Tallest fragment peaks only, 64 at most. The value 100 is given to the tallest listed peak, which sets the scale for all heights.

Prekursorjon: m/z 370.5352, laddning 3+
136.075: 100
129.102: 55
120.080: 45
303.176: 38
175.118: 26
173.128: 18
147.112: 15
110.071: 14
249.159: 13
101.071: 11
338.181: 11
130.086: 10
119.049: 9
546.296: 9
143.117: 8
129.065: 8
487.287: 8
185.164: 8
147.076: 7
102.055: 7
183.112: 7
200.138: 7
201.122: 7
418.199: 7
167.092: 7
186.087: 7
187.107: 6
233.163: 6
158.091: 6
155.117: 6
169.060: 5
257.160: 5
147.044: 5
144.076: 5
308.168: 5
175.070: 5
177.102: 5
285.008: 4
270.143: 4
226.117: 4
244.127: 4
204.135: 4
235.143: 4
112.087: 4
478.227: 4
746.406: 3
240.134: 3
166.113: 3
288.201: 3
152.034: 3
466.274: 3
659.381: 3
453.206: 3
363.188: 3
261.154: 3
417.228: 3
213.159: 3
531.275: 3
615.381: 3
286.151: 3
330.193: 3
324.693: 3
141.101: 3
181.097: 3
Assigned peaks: {"101.071": "imm Q", "112.087": "imm R-NH3", "136.075": "imm Y", "158.091": "y1-NH3", "175.118": "y1", "249.159": "a2", "286.151": "y2-NH3", "303.176": "y2", "330.193": "y5 2+", "417.228": "y7 2+", "418.199": "y3", "546.296": "y4", "659.381": "y5", "746.406": "y6"}
Leading candidate: YLSSLKDQR
Confidence: 99%
Mods: none; Elemental formula: C48H80N14O16; Precursor mass error: -3.5 ppm; Matched intensity: 38%; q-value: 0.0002; Precursor neutral mass: 1108.584 Da; Stretches of unproven order: Y1-L2

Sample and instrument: Enzyme: trypsin. Measured on Q Exactive HF (HCD).